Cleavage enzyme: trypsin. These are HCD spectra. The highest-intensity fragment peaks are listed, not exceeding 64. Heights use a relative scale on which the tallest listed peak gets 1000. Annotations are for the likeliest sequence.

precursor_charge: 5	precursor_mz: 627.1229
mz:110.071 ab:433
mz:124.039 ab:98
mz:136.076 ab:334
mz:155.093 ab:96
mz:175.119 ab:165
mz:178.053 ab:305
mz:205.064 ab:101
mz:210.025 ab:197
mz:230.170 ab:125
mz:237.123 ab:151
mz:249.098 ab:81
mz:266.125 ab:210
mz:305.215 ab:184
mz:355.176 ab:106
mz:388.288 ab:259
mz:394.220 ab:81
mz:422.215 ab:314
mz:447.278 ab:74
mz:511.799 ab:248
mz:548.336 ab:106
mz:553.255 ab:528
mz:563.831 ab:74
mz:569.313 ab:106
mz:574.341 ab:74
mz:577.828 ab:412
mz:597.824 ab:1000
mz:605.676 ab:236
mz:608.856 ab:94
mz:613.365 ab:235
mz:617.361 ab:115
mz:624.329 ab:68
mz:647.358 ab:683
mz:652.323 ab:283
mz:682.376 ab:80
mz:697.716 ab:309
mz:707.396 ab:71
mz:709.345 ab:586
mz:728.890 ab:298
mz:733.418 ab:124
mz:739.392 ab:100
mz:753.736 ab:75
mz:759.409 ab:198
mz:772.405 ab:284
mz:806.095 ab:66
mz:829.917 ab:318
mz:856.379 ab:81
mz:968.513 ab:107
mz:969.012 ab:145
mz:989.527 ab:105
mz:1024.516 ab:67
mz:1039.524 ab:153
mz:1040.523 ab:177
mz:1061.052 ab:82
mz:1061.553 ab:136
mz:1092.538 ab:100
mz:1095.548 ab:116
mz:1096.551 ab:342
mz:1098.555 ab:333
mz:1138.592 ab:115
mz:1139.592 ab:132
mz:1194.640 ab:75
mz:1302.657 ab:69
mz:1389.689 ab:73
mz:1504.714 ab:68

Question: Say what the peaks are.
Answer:
mz,ion
175.119,y1 +R
447.278,y5^2+
511.799,y6^2+ +E
569.313,y7^2+ +D
1194.640,y8 +G
597.824,y8^2+
647.358,y9^2+ +V
728.890,y10^2+ +Y
772.405,y11^2+ +S
829.917,y12^2+ +D
697.716,y13^3+ +K[TMTpro]
759.409,y15^3+ +GQ
266.125,b2 +HQ
422.215,b4 +GV
553.255,b5 +M
652.323,b6 +V
709.345,b7 +G
355.176,b7^2+
856.379,b8 +M[Oxidation]
249.098,b2-17
394.220,a4
624.329,a6
205.064,internal GM[Oxidation]
548.336,internal K[TMTpro]D
733.418,internal GQK[TMTpro]D
110.071,immonium H
136.076,immonium Y
305.215,intact tag

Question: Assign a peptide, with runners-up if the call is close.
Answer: HQGVMVGM[Oxidation]GQK[TMTpro]DSYVGDEAQSK[TMTpro]R
Estimated confidence: very high, 99%

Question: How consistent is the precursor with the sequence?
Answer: The expected m/z is 627.1230, making the error -0.1 ppm.

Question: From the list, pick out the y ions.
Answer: y1, y5, y6, y7, y8, y9, y10, y11, y12, y13 and y15.

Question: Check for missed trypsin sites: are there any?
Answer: The chain stayed uncut after K11 and K22, which makes 2.